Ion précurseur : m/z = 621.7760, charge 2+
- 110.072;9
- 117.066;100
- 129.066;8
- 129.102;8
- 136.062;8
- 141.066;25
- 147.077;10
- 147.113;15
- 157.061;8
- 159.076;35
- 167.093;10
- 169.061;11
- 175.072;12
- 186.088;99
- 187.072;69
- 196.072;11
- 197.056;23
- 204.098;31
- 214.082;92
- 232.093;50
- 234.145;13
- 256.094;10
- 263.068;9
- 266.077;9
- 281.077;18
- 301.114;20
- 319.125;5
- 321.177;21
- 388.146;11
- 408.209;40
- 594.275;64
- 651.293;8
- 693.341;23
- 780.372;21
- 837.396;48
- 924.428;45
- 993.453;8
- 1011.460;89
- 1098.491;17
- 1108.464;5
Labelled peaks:
| m/z | ion |
|---|---|
| 117.066 | a1 |
| 129.102 | y1-18 |
| 147.077 | internal SS-28 |
| 147.113 | y1 |
| 157.061 | internal SS-18 |
| 159.076 | internal GE-28 |
| 169.061 | internal GE-18 |
| 175.072 | internal SS |
| 187.072 | internal GE |
| 204.098 | a2 |
| 214.082 | b2-18 |
| 232.093 | b2 |
| 234.145 | y2 |
| 301.114 | b3-18 |
| 319.125 | b3 |
| 321.177 | y3 |
| 388.146 | b4-18 |
| 408.209 | y4 |
| 594.275 | y6 |
| 693.341 | y7 |
| 780.372 | y8 |
| 837.396 | y9 |
| 924.428 | y10 |
| 993.453 | y11-18 |
| 1011.460 | y11 |
| 1098.491 | y12 |
Likeliest peptide: (cam)-SSSSGSVGESSSK, probability 80%
Observed mass: 1241.537 Da

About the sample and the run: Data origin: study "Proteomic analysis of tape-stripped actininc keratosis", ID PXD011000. Sample source (organism): Homo sapiens. Sample details: material: skin stratum corneum (tape strip); clinical group: normal skin. Peptides were generated by digestion with trypsin. Data were collected with HCD fragmentation on Q Exactive.